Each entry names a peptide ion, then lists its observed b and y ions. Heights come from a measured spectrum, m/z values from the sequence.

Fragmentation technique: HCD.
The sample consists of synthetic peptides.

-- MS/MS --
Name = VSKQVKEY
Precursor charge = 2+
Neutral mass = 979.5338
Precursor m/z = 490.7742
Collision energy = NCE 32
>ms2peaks
182.081/0.63 "y1"
187.108/0.20 "b2"
311.124/0.11 "y2"
315.203/0.09 "b3"
335.716/0.03 "b6++"
397.724/0.70 "y6++"
400.237/0.24 "b7++"
439.219/0.54 "y3"
441.240/1.00 "y7++"
443.261/0.41 "b4"
538.287/0.34 "y4"
542.330/0.18 "b5"
666.346/0.42 "y5"
670.425/0.06 "b6"
794.441/0.36 "y6"
881.473/0.54 "y7"

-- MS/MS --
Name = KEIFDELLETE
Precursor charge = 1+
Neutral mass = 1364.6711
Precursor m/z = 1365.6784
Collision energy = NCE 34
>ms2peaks
148.060/0.02 "y1"
249.108/0.05 "y2"
258.145/0.20 "b2"
371.229/0.42 "b3"
378.151/0.02 "y3"
491.235/0.02 "y4"
518.297/0.26 "b4"
633.324/0.59 "b5"
762.367/0.60 "b6"
848.388/0.02 "y7"
875.451/1.00 "b7"
988.535/0.63 "b8"
1117.578/0.38 "b9"
1218.625/0.12 "b10"

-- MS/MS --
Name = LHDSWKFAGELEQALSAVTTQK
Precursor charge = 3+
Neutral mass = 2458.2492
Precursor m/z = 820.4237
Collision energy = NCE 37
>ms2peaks
147.113/0.28 "y1"
251.150/1.00 "b2"
275.171/0.17 "y2"
366.177/0.34 "b3"
376.219/0.34 "y3"
453.209/0.17 "b4"
477.267/0.51 "y4"
576.335/0.23 "y5"
586.280/0.17 "b10++"
639.289/0.22 "b5"
647.372/0.20 "y6"
734.404/0.48 "y7"
767.383/0.17 "b6"
847.488/0.30 "y8"
914.452/0.08 "b7"
918.525/0.22 "y9"
1171.553/0.16 "b10"
1175.627/0.09 "y11"
1284.637/0.13 "b11"

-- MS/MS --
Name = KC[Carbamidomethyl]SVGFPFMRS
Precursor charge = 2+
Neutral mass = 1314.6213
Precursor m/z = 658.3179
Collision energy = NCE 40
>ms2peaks
106.050/0.02 "y1"
262.151/0.18 "y2"
289.133/0.34 "b2"
376.165/0.50 "b3"
393.191/0.18 "y3"
540.260/0.07 "y4"
637.313/0.87 "y5"
679.323/0.07 "b6"
784.381/0.20 "y6"
841.403/1.00 "y7"
923.444/0.04 "b8"
940.471/0.59 "y8"
1027.503/0.95 "y9"
1187.534/0.68 "y10"

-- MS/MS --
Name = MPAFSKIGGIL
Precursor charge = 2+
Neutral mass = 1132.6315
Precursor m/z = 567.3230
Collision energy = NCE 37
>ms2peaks
132.102/0.45 "y1"
229.101/0.28 "b2"
245.186/0.09 "y2"
300.138/0.83 "b3"
359.229/0.03 "y4"
447.206/0.09 "b4"
472.313/0.09 "y5"
501.803/0.69 "y10++"
534.238/0.02 "b5"
600.408/0.32 "y6"
662.333/0.07 "b6"
687.440/0.67 "y7"
832.439/0.02 "b8"
834.508/1.00 "y8"
889.460/0.14 "b9"
905.545/0.85 "y9"
1002.598/0.40 "y10"

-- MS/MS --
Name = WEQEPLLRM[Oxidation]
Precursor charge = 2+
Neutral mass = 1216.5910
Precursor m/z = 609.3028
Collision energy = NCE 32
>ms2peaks
166.053/0.08 "y1"
316.129/0.28 "b2"
322.154/0.14 "y2"
323.191/0.12 "y5++"
435.238/0.10 "y3"
444.188/0.10 "b3"
548.323/0.05 "y4"
573.230/0.04 "b4"
645.375/1.00 "y5"
774.418/0.28 "y6"
902.476/0.45 "y7"
1031.519/0.21 "y8"

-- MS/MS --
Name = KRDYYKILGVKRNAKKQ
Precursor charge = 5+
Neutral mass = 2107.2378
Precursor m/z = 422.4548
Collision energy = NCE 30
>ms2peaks
147.076/0.18 "y1"
200.619/0.18 "b3++"
275.171/0.21 "y2"
285.203/0.05 "b2"
343.549/0.08 "y9+++"
360.878/0.03 "b8+++"
363.682/0.05 "b5++"
372.727/0.05 "y6++"
381.244/0.24 "y10+++"
400.230/0.21 "b3"
418.938/0.13 "y11+++"
427.730/0.29 "b6++"
436.775/0.39 "y7++"
461.637/0.18 "y12+++"
484.272/0.18 "b7++"
486.309/0.13 "y8++"
514.820/1.00 "y9++"
515.991/0.16 "y13+++"
569.324/0.11 "b9++"
570.346/0.08 "y14+++"
571.362/0.55 "y10++"
627.904/0.26 "y11++"
691.951/0.08 "y12++"
726.357/0.26 "b5"
854.452/0.05 "b6"

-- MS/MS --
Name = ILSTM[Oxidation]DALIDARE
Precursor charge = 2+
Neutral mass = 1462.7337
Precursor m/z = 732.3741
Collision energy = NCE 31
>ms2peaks
227.175/0.74 "b2"
304.162/0.11 "y2"
314.207/0.19 "b3"
375.199/0.90 "y3"
490.226/0.73 "y4"
525.250/0.13 "y9++"
575.774/0.18 "y10++"
603.310/0.75 "y5"
619.290/0.05 "y11++"
675.832/0.14 "y12++"
716.394/0.76 "y6"
748.355/0.10 "b7"
787.431/0.45 "y7"
861.439/0.08 "b8"
902.458/0.69 "y8"
1049.493/0.31 "y9"
1150.541/0.25 "y10"
1237.573/1.00 "y11"
1350.657/0.07 "y12"